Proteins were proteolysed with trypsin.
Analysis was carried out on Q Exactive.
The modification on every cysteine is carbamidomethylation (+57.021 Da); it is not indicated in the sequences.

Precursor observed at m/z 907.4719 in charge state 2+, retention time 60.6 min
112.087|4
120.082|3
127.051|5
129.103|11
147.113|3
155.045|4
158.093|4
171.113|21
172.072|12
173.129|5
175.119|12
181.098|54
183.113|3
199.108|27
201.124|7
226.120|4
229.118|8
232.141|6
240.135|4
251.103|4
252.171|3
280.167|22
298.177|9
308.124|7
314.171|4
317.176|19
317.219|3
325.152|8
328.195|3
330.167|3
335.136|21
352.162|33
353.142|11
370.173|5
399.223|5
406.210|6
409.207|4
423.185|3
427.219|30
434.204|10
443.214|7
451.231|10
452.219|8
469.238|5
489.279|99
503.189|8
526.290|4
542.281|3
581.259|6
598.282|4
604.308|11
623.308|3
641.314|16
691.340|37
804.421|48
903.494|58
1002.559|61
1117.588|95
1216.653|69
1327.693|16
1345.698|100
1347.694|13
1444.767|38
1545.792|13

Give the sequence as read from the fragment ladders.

At charge 2+, a precursor m/z of 907.4719 gives a neutral mass of 1812.929 Da.

We read the y series from the C-terminus, starting from water plus a proton (19.018):
y1 175.119: +156.101 = R
y2 232.141: +57.022 = G
y ion 489.279: +257.138 = a gap consistent with E + K, or R + T
y ion 604.308: +115.029 = D
y ion 691.340: +87.032 = S
y ion 804.421: +113.081 = L/I
y ion 903.494: +99.073 = V
y ion 1002.559: +99.065 = V
y ion 1117.588: +115.029 = D
y ion 1216.653: +99.065 = V
y ion 1345.698: +129.045 = E
y ion 1444.767: +99.069 = V
Subtract the last y ion from the whole peptide (MH+): 369.17 = an unassigned stretch

In the b series, reading runs from the N-terminus and begins at a proton (1.007):
b2 172.072: +171.065 = a gap consistent with G + N
b4 370.173: +198.101 = a gap consistent with P + T
b5 469.238: +99.065 = V
b6 598.282: +129.044 = E

From these steps alone: [171.065 Da][198.101 Da]VEVDVVLSD[257.138 Da]GR. Mass does not tell L from I, so L stands for either.

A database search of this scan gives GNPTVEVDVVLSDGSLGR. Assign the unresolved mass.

171.065 Da is GN, whose residues add up to 171.064.
198.101 Da is PT, whose residues add up to 198.100.
257.138 Da is GSL, whose residues add up to 257.138.
The peptide's calculated mass is 1812.922 Da.

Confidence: secure, 99%
Peaks accounted for: 112.087 [immonium R-17], 155.045 [b2-17], 158.093 [y1-17], 171.113 [int. LG], 172.072 [b2], 173.129 [int. TV-28], 175.119 [y1], 181.098 [int. PT-18], 183.113 [int. TV-18], 199.108 [int. PT], 201.124 [int. TV], 229.118 [int. VE], 232.141 [y2], 280.167 [int. PTV-18], 298.177 [int. PTV], 314.171 [int. VDV], 328.195 [y3-17], 330.167 [int. TVE], 352.162 [b4-18], 353.142 [b4-17], 370.173 [b4], 427.219 [int. PTVE], 443.214 [int. VEVD], 451.231 [b5-18], 452.219 [b5-17], 469.238 [b5], 489.279 [y5], 526.290 [int. PTVEV], 581.259 [b6-17], 598.282 [b6], 604.308 [y6], 641.314 [int. PTVEVD], 691.340 [y7], 804.421 [y8], 903.494 [y9], 1002.559 [y10], 1117.588 [y11], 1216.653 [y12], 1327.693 [y13-18], 1345.698 [y13], 1444.767 [y14]